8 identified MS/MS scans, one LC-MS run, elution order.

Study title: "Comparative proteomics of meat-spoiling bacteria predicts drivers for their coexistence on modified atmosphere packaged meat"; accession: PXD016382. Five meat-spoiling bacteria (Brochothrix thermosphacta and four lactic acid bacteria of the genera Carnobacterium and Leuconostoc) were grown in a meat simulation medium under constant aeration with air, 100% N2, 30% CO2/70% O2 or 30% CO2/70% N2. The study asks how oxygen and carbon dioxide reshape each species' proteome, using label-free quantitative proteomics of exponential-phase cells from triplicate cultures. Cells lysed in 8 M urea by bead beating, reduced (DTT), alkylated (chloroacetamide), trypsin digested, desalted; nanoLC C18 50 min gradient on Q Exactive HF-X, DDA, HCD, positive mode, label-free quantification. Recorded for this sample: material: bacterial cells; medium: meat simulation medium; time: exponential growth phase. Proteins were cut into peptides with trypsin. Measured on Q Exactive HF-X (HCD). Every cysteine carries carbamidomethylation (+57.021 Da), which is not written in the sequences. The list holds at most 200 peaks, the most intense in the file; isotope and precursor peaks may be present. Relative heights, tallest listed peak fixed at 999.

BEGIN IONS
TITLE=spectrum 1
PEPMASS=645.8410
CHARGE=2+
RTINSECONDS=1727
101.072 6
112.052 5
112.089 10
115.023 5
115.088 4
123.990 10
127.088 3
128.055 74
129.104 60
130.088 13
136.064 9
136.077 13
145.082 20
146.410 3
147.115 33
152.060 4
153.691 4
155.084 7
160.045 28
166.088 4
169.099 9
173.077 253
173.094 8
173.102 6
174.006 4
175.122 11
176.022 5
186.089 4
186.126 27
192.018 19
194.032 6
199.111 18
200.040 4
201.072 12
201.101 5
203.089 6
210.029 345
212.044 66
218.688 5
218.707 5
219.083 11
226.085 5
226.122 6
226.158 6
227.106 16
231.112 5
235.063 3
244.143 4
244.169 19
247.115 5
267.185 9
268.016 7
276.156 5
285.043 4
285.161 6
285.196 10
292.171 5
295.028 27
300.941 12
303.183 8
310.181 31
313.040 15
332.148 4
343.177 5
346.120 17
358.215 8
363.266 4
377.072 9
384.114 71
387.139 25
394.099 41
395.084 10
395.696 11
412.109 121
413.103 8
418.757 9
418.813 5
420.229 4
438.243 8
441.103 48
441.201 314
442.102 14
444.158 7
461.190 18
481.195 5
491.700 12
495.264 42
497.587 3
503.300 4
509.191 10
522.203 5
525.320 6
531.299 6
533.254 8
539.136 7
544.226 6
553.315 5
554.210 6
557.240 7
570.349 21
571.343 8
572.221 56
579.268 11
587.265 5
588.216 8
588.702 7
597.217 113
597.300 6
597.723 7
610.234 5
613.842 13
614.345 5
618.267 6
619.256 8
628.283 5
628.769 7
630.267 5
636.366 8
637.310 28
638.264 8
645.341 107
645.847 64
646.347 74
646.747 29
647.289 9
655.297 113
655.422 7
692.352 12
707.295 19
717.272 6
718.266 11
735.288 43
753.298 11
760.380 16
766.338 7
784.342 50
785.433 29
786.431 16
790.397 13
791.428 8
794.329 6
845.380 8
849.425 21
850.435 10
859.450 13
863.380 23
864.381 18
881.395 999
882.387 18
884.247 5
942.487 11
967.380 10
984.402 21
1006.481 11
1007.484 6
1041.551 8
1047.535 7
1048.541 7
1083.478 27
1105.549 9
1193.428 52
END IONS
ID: GKVM[Oxidation]VICENPK 90%
Explained peaks: 129.104 [y1-H2O]; 147.115 [y1]; 186.126 [b2]; 244.169 [y2]; 760.380 [y6]; 130.088 [y1-NH3]; 613.842 [prec-CH4SO 2+]; 859.450 [y7]; 942.487 [y8-CH4SO]; 1006.481 [y8]; 285.196 [b3]; 169.099 [b2-NH3]; 267.185 [b3-H2O]; 1105.549 [y9]; 1041.551 [y9-CH4SO]; 358.215 [y3]; 226.158 [y2-H2O]; 1007.484 [y8 iso1]; 531.299 [b5]; 630.267 [y5-NH3]; 614.345 [prec-CH4SO 2+ iso1]

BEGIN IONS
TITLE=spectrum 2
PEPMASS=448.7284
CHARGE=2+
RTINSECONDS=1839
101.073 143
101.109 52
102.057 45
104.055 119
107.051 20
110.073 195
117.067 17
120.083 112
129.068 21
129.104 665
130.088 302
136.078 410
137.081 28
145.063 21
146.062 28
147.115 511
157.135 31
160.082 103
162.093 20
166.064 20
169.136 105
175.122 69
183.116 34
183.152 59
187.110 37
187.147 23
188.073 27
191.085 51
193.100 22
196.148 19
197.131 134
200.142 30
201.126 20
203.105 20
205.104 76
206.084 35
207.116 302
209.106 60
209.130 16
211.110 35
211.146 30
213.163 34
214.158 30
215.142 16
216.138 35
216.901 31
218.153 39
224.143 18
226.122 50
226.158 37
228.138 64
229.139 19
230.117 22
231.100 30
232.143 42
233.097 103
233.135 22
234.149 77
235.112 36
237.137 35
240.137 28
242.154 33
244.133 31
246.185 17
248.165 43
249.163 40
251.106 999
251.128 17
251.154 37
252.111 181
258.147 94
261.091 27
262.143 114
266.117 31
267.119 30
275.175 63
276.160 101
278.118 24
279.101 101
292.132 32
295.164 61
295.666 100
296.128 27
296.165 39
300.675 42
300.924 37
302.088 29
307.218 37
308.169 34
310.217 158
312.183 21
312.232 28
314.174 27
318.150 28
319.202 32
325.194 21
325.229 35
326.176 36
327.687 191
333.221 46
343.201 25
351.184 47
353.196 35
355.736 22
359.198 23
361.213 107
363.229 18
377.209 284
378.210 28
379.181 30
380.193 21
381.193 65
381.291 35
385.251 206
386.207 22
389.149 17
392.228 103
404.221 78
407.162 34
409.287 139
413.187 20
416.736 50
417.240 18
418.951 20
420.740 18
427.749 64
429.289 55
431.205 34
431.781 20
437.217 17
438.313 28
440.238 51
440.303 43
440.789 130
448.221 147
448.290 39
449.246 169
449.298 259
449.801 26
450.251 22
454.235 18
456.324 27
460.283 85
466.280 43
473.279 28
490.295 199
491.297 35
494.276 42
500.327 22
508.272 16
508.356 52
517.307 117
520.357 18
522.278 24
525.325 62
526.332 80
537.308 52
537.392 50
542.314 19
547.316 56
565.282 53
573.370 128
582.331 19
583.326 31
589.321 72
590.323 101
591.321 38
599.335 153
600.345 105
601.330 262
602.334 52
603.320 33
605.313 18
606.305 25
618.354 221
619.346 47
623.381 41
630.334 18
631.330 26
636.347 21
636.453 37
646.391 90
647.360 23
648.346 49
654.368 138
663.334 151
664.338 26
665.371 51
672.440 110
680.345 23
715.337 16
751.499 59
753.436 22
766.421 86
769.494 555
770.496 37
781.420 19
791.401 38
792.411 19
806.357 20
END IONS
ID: DYQITEK 98%
Explained peaks: 251.106 [a2]; 129.104 [y1-H2O]; 147.115 [y1]; 136.078 [imm(Y)]; 130.088 [y1-NH3]; 377.209 [y3]; 601.330 [y5-NH3]; 618.354 [y5]; 490.295 [y4]; 252.111 [a2 iso1]; 101.073 [imm(Q)]; 279.101 [b2]; 276.160 [y2]; 258.147 [y2-H2O]; 101.109 [imm(K)]; 602.334 [y5-NH3 iso1]; 102.057 [imm(E)]; 300.675 [y5-H2O 2+]; 237.137 [y4-NH3 2+]; 491.297 [y4 iso1]; 407.162 [b3]; 378.210 [y3 iso1]; 137.081 [imm(Y) iso1]; 261.091 [b2-H2O]; 343.201 [internal-QIT]; 359.198 [y3-H2O]; 325.194 [internal-QIT-H2O]; 781.420 [y6]; 389.149 [b3-H2O]
Likely interfering peptide: KPVLVVDK/2 at m/z 449.30, with 226.158 [b2]; 262.143 [y2]; 325.229 [b3]; 361.213 [y3]; 438.313 [b4]; 460.283 [y4]; 573.370 [y5]; 636.453 [b6]; 672.440 [y6]; 769.494 [y7]

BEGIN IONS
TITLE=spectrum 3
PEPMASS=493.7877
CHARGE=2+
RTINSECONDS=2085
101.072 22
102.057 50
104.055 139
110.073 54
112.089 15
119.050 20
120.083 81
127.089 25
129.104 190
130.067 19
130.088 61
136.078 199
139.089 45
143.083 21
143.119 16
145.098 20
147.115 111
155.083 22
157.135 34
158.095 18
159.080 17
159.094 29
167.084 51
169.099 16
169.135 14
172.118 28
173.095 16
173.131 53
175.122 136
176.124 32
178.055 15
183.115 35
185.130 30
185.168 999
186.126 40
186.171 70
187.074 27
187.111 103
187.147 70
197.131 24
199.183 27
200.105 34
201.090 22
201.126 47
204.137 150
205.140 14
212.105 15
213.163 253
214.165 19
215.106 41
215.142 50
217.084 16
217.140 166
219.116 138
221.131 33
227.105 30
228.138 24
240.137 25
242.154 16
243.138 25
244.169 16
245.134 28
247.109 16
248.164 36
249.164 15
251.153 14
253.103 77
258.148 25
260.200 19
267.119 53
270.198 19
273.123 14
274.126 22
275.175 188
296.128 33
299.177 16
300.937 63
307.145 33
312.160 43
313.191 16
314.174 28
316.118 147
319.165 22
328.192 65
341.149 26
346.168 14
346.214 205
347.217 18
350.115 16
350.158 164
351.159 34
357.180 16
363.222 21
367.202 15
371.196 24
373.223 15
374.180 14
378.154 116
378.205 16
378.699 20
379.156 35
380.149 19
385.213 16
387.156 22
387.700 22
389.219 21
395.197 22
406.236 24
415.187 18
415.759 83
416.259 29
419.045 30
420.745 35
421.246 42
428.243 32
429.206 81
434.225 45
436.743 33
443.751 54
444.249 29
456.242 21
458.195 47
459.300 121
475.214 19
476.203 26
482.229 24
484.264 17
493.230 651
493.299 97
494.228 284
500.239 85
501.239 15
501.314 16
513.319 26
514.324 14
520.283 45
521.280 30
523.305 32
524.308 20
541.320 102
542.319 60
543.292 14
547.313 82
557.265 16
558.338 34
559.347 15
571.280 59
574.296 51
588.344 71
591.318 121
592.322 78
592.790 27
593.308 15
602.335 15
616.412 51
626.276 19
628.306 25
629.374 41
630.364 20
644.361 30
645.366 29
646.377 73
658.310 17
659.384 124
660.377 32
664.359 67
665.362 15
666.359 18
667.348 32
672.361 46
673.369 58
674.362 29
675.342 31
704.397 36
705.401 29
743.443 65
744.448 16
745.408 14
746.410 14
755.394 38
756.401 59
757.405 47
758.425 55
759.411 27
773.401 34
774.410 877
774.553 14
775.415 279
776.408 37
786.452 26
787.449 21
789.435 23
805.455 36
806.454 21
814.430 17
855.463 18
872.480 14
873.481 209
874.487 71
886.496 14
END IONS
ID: IVDAEIAAGK 99%
Explained peaks: 185.168 [a2]; 774.410 [y8]; 775.415 [y8 iso1]; 213.163 [b2]; 873.481 [y9]; 346.214 [y4]; 129.104 [y1-H2O]; 275.175 [y3]; 204.137 [y2]; 316.118 [internal-DAE]; 659.384 [y7]; 459.300 [y5]; 147.115 [y1]; 187.111 [y2-NH3]; 429.206 [internal-DAEI]; 588.344 [y6]; 874.487 [y9 iso1]; 186.171 [a2 iso1]; 328.192 [b3]; 130.088 [y1-NH3]; 756.401 [y8-H2O]; 102.057 [imm(E)]; 215.142 [internal-EI-CO]; 757.405 [y8-H2O iso1]; 215.106 [internal-VD]; 186.126 [y2-H2O]; 157.135 [internal-IA-CO]; 200.105 [internal-AAG]; 428.243 [y9-H2O 2+]; 185.130 [internal-IA]; 314.174 [internal-AEI]; 187.074 [internal-DA]; 243.138 [internal-EI]; 258.148 [y3-NH3]; 201.090 [internal-AE]; 143.083 [internal-AA]; 378.699 [y8-H2O 2+]; 214.165 [b2 iso1]; 347.217 [y4 iso1]; 855.463 [y9-H2O]; 415.187 [internal-VDAE]; 159.080 [internal-DA-CO]; 173.095 [internal-AE-CO]; 385.213 [internal-AEIA]; 313.191 [internal-IAAG]; 205.140 [y2 iso1]
Likely interfering peptide: RIPSSMTIANGTTK/3 at m/z 492.94, with 248.164 [y2]; 270.198 [b2]; 406.236 [y4]; 520.283 [y5]; 541.320 [b5]; 591.318 [y6]; 672.361 [b6]; 805.455 [y8]; 886.496 [b8]

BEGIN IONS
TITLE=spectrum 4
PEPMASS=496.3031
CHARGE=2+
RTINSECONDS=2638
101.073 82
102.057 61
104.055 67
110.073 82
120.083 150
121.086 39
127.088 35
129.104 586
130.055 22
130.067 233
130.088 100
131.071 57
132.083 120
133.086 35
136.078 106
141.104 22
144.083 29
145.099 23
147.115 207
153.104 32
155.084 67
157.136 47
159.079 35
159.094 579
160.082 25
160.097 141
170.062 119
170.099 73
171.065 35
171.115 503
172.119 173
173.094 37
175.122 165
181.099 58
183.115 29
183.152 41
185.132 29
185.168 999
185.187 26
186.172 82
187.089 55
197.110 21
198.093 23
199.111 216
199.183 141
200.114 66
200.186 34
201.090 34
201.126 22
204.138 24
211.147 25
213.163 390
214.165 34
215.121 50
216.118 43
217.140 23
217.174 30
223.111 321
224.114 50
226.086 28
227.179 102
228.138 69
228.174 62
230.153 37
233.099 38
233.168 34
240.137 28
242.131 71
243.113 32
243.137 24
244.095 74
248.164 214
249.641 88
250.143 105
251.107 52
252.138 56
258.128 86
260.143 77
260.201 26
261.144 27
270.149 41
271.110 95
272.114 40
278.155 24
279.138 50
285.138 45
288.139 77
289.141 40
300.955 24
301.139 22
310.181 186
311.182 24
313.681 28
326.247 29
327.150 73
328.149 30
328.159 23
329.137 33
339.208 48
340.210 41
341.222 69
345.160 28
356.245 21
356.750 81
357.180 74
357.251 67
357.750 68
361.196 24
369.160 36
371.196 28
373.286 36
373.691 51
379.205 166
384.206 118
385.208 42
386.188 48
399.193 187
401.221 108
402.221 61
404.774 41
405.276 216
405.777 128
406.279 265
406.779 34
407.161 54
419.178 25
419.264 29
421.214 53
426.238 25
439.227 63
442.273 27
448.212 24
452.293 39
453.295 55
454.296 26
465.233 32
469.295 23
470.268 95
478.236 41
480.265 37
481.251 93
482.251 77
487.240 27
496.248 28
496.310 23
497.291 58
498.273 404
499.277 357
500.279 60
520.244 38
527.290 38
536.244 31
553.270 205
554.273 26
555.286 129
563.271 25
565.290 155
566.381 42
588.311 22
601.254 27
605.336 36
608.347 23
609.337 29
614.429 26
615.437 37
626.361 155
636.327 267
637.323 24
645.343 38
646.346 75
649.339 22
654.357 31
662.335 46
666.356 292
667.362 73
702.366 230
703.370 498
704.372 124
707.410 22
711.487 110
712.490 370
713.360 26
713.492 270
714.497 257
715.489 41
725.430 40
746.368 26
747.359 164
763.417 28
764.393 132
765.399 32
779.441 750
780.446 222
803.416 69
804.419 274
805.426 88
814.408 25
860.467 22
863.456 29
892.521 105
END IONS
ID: VIILNEYK 99%
Explained peaks: 185.168 [a2]; 779.441 [y6]; 129.104 [y1-H2O]; 213.163 [b2]; 666.356 [y5]; 780.446 [y6 iso1]; 147.115 [y1]; 553.270 [y4]; 310.181 [y2]; 136.078 [imm(Y)]; 892.521 [y7]; 130.088 [y1-NH3]; 470.268 [internal-ILNE]; 186.172 [a2 iso1]; 357.180 [internal-LNE]; 667.362 [y5 iso1]; 341.222 [internal-ILN]; 439.227 [y3]; 102.057 [imm(E)]; 407.161 [internal-NEY]; 421.214 [y3-H2O]; 520.244 [internal-LNEY]; 214.165 [b2 iso1]; 536.244 [y4-NH3]; 326.247 [b3]; 554.273 [y4 iso1]; 311.182 [y2 iso1]
Likely interfering peptide: WTGFPPER/2 at m/z 495.25, with 175.122 [y1]; 288.139 [b2]; 345.160 [b3]; 401.221 [y3]; 498.273 [y4]; 645.343 [y5]; 702.366 [y6]; 803.416 [y7]

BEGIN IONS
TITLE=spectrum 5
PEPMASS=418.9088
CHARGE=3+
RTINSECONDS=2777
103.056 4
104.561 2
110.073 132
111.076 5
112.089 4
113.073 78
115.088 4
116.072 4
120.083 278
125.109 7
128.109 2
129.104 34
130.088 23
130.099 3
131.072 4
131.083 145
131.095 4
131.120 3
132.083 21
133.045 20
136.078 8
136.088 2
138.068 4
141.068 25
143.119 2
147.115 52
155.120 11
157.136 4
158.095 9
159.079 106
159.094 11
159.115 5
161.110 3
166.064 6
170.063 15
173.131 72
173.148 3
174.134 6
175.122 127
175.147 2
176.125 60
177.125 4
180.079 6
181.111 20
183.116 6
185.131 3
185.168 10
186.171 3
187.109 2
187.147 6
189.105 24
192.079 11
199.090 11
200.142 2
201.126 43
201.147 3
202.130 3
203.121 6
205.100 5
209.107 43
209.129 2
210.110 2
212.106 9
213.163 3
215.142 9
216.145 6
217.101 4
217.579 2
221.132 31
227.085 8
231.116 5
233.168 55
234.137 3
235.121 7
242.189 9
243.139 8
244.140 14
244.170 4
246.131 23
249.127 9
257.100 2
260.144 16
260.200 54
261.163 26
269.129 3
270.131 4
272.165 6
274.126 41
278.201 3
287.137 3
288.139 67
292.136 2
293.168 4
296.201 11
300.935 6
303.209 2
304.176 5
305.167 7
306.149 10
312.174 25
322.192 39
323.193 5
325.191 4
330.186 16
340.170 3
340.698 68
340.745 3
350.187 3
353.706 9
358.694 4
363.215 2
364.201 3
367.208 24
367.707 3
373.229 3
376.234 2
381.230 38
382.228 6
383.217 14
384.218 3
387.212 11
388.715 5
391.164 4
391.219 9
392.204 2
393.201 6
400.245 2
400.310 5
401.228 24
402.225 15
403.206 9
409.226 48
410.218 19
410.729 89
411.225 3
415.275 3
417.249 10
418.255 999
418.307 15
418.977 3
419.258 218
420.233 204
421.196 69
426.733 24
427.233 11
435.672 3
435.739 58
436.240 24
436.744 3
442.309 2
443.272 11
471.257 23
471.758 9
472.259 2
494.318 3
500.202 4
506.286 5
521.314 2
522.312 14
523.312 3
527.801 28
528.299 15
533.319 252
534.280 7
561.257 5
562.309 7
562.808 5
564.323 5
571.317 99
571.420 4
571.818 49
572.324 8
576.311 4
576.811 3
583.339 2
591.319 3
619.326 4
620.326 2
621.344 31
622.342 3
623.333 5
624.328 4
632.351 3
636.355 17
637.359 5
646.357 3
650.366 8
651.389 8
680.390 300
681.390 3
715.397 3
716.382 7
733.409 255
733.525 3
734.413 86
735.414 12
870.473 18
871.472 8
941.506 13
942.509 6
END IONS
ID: LSLAHPNISFR 99%
Explained peaks: 120.083 [imm(F)]; 733.409 [b7]; 110.073 [imm(H)]; 175.122 [y1]; 571.317 [y10 2+]; 734.413 [b7 iso1]; 173.131 [a2]; 435.739 [y7 2+]; 571.818 [y10 2+ iso1]; 409.226 [y3]; 201.126 [b2]; 322.192 [y2]; 527.801 [y9 2+]; 426.733 [y7-H2O 2+]; 367.208 [b7 2+]; 436.240 [y7 2+ iso1]; 471.257 [y8 2+]; 870.473 [y7]; 636.355 [y5]; 528.299 [y9 2+ iso1]; 522.312 [b5]; 941.506 [y8]; 735.414 [b7 iso2]; 296.201 [b3-H2O]; 427.233 [y7-H2O 2+ iso1]; 471.758 [y8 2+ iso1]; 158.095 [y1-NH3]; 572.324 [y10 2+ iso2]; 871.472 [y7 iso1]; 562.309 [y10-H2O 2+]; 716.382 [b7-NH3]; 305.167 [y2-NH3]; 272.165 [internal-SLA]; 174.134 [a2 iso1]; 183.116 [b2-H2O]; 942.509 [y8 iso1]; 323.193 [y2 iso1]; 111.076 [imm(H) iso1]; 562.808 [y10-H2O 2+ iso1]; 637.359 [y5 iso1]; 112.089 [imm(R-NH3)]; 619.326 [y5-NH3]; 358.694 [b7-NH3 2+]; 325.191 [internal-PNI]; 436.744 [y7 2+ iso2]; 715.397 [b7-H2O]; 367.707 [b7 2+ iso1]; 202.130 [b2 iso1]; 523.312 [b5 iso1]; 494.318 [a5]; 472.259 [y8 2+ iso2]; 620.326 [y5-NH3 iso1]

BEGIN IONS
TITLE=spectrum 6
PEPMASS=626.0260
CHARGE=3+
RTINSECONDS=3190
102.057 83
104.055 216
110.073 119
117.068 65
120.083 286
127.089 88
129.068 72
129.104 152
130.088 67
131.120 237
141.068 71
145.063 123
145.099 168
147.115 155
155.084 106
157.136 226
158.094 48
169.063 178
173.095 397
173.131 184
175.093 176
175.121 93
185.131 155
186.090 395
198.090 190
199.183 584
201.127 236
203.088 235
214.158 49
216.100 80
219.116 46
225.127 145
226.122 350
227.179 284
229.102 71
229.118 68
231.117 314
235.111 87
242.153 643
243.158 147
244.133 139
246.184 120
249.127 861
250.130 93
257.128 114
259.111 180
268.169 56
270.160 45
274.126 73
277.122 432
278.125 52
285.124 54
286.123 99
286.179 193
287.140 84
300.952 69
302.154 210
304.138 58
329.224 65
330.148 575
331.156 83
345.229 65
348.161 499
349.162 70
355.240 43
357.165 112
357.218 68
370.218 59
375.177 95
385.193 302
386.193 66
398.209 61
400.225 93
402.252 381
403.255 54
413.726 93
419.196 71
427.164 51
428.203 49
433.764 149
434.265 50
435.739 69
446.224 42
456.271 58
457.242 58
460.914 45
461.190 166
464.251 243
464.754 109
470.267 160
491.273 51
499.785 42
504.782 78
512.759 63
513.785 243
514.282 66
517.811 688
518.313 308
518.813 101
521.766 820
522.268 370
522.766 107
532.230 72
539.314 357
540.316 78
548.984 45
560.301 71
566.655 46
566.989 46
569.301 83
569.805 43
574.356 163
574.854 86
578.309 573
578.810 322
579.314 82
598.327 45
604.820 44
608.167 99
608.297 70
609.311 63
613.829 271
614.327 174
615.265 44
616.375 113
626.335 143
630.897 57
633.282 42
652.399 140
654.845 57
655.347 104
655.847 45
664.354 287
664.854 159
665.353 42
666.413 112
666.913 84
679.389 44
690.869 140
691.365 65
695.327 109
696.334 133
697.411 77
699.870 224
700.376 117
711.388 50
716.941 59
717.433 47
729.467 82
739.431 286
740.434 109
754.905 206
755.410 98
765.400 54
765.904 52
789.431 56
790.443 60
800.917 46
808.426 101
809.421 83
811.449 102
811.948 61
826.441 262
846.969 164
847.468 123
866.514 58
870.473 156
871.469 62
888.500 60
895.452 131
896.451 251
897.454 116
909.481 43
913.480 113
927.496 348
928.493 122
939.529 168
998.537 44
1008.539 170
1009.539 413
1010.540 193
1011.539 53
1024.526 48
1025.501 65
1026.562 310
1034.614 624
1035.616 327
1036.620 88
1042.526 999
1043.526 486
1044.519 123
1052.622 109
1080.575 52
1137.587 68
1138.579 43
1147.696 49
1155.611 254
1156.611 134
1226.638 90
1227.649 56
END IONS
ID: GSANNTALIPAHILEQVK 90%
Explained peaks: 517.811 [y9 2+]; 1034.614 [y9]; 330.148 [b4]; 1035.616 [y9 iso1]; 518.313 [y9 2+ iso1]; 198.090 [b3-H2O]; 574.356 [y10 2+]; 147.115 [y1]; 129.104 [y1-H2O]; 433.764 [y7 2+]; 145.063 [b2]; 246.184 [y2]; 110.073 [imm(H)]; 616.375 [y5]; 666.413 [y12 2+]; 518.813 [y9 2+ iso2]; 1036.620 [y9 iso2]; 574.854 [y10 2+ iso1]; 666.913 [y12 2+ iso1]; 102.057 [imm(E)]; 729.467 [y6]; 216.100 [b3]; 357.218 [y3-NH3]; 130.088 [y1-NH3]; 117.068 [a2]; 716.941 [y13 2+]; 866.514 [y7]; 630.897 [y11 2+]; 427.164 [b5-NH3]; 434.265 [y7 2+ iso1]; 1147.696 [y10]
Likely interfering peptide: LQLSISGCLMK/2 at m/z 625.34, with 242.153 [b2]; 355.240 [b3]; 608.297 [y5]; 695.327 [y6]; 895.452 [y8]; 1008.539 [y9]

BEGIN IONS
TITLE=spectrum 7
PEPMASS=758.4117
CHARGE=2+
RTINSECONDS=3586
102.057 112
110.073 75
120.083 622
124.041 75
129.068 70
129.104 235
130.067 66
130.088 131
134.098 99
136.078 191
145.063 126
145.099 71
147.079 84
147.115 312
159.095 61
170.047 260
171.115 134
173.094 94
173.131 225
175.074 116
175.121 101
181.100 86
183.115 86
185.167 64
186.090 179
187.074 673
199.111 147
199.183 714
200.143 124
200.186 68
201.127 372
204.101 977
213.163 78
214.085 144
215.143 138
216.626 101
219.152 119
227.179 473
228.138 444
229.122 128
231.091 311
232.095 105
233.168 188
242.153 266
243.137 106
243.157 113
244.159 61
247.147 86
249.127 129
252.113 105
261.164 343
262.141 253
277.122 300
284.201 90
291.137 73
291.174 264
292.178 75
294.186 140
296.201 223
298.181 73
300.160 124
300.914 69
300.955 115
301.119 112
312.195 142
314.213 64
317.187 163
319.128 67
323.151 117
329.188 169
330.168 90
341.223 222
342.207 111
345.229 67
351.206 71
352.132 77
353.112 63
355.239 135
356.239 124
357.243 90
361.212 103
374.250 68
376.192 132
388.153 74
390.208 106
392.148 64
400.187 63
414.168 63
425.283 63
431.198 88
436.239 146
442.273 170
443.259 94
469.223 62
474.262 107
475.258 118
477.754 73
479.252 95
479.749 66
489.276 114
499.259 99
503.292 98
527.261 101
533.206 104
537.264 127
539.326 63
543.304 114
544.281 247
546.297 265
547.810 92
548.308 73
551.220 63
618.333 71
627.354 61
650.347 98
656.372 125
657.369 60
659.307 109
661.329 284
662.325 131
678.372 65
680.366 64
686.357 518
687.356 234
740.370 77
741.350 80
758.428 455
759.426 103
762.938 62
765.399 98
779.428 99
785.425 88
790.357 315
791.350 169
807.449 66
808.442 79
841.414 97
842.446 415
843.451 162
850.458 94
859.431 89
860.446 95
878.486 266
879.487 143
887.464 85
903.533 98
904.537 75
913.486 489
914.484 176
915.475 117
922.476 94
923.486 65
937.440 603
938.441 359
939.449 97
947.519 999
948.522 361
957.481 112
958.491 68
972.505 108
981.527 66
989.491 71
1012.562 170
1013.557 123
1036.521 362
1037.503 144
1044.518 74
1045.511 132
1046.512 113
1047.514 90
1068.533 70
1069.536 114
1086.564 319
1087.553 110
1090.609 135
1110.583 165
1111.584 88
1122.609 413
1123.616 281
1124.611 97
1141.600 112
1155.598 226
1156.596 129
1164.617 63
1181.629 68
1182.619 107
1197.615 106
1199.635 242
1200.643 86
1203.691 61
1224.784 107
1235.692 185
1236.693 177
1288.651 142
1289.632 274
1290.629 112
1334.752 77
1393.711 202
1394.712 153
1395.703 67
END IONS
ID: ATSGNIDVTLNLINA 90%
Explained peaks: 204.101 [y2]; 187.074 [y2-NH3]; 1086.564 [b11]; 544.281 [b6]; 1199.635 [b12]; 186.090 [y2-H2O]; 317.187 [y3]; 300.160 [y3-NH3]; 1069.536 [b11-NH3]; 659.307 [b7]; 972.505 [b10]; 1182.619 [b12-NH3]; 527.261 [b6-NH3]; 841.414 [b9-H2O]; 173.094 [b2]; 859.431 [b9]; 431.198 [b5]; 1200.643 [b12 iso1]; 741.350 [b8-NH3]; 740.370 [b8-H2O]; 145.099 [a2]; 1068.533 [b11-H2O]; 1181.629 [b12-H2O]; 414.168 [b5-NH3]

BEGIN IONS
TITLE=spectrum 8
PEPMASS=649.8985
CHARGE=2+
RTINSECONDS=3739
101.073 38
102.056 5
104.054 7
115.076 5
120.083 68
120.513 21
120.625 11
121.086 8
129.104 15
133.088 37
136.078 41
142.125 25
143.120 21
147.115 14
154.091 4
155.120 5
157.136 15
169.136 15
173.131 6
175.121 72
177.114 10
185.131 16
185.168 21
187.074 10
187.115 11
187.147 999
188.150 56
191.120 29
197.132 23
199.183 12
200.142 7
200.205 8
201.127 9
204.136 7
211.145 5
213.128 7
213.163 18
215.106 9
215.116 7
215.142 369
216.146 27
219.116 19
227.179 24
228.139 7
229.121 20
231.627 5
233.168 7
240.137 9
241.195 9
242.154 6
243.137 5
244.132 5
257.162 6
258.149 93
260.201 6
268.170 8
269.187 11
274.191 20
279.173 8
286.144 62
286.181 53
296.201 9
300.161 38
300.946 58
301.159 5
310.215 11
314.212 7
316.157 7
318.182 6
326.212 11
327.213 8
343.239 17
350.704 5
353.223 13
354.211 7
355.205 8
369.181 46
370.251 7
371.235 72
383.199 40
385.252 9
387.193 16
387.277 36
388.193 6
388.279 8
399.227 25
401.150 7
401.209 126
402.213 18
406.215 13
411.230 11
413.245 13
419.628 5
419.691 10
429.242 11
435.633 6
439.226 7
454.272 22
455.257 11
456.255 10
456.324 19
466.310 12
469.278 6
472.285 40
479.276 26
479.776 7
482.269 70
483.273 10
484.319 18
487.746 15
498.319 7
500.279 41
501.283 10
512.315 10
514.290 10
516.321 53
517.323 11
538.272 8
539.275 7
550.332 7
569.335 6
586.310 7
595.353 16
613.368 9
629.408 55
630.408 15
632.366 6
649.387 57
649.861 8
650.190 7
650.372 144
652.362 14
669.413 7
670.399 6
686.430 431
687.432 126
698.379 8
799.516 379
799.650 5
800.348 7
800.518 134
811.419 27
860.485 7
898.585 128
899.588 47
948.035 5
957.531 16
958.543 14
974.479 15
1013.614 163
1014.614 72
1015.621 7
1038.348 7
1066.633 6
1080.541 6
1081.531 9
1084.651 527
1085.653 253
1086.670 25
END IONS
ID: TIADVLGLELVR 99%
Explained peaks: 187.147 [a2]; 1084.651 [y10]; 686.430 [y6]; 799.516 [y7]; 215.142 [b2]; 1085.653 [y10 iso1]; 1013.614 [y9]; 800.518 [y7 iso1]; 898.585 [y8]; 401.209 [b4]; 687.432 [y6 iso1]; 175.121 [y1]; 1014.614 [y9 iso1]; 482.269 [b5-H2O]; 286.144 [internal-ADV]; 188.150 [a2 iso1]; 629.408 [y5]; 516.321 [y4]; 286.181 [b3]; 899.588 [y8 iso1]; 500.279 [b5]; 383.199 [b4-H2O]; 472.285 [a5]; 300.161 [internal-IAD]; 387.277 [y3]; 216.146 [b2 iso1]; 399.227 [internal-IADV]; 197.132 [b2-H2O]; 185.168 [internal-VL-CO]; 274.191 [y2]; 213.163 [internal-VL]; 402.213 [b4 iso1]; 595.353 [b6-H2O]; 185.131 [internal-IA]; 630.408 [y5 iso1]; 157.136 [internal-IA-CO]; 413.245 [internal-LGLE]; 517.323 [y4 iso1]; 483.273 [b5-H2O iso1]; 501.283 [b5 iso1]; 187.074 [internal-AD]; 613.368 [b6]; 215.106 [internal-DV]; 268.170 [b3-H2O]; 388.279 [y3 iso1]; 1015.621 [y9 iso2]; 370.251 [y3-NH3]; 1066.633 [y10-H2O]; 257.162 [y2-NH3]; 102.056 [imm(E)]; 243.137 [internal-LE]